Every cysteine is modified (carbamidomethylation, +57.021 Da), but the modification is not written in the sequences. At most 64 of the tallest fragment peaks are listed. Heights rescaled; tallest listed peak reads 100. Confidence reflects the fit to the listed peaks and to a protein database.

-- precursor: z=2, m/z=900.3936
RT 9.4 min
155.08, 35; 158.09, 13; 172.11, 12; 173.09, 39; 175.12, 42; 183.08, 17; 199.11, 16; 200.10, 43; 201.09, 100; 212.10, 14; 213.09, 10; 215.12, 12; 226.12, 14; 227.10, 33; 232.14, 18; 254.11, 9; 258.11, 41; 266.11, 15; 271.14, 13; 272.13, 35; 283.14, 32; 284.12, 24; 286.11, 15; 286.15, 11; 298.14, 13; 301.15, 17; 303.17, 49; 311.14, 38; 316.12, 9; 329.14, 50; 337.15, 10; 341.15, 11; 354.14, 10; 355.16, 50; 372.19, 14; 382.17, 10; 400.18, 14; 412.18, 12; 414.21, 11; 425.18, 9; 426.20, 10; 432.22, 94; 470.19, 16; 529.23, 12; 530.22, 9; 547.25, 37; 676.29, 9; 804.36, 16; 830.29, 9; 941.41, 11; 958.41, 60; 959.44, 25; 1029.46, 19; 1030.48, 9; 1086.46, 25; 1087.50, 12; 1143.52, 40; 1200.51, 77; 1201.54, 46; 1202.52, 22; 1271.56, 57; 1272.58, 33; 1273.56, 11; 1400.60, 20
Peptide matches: {"AEAGAEAGGGAGPGAEDEAGR": "almost certain"}
PTMs: none | Chemical formula: C70H110N24O32 | Theoretical neutral mass: 1798.7718 Da | Mass error: +0.5 ppm | Matched intensity: 70% | Bond coverage: 17 of 20 | Protein match: 17-beta-hydroxysteroid dehydrogenase type 1 (HSD17B1, P14061) | Order taken from the database: A1-E2, G12-P13, G14-A15
Peak identities:
- 155.08: int GP
- 158.09: y1-17
- 173.09: a2
- 175.12: y1
- 183.08: b2-18
- 200.10: int AGA
- 201.09: b2
- 212.10: int GPG
- 215.12: y2-17
- 226.12: int AGP
- 232.14: y2
- 254.11: b3-18
- 272.13: b3
- 286.15: y3-17
- 301.15: a4
- 303.17: y3
- 311.14: b4-18
- 329.14: b4
- 355.16: int PGAE
- 372.19: a5
- 382.17: b5-18
- 400.18: b5
- 414.21: y4-18
- 432.22: y4
- 529.23: b6
- 530.22: y5-17
- 547.25: y5
- 676.29: y6
- 804.36: y8
- 941.41: y10-17
- 958.41: y10
- 1029.46: y11
- 1086.46: y12
- 1143.52: y13
- 1200.51: y14
- 1271.56: y15
- 1400.60: y16

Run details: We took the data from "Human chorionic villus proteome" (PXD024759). The sample material stems from Homo sapiens. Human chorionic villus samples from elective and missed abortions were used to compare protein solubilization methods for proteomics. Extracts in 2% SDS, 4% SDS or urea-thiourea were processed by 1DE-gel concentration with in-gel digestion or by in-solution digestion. Conditions of this sample: material: chorionic villus. Proteins were digested with trypsin. Data acquired on Q Exactive.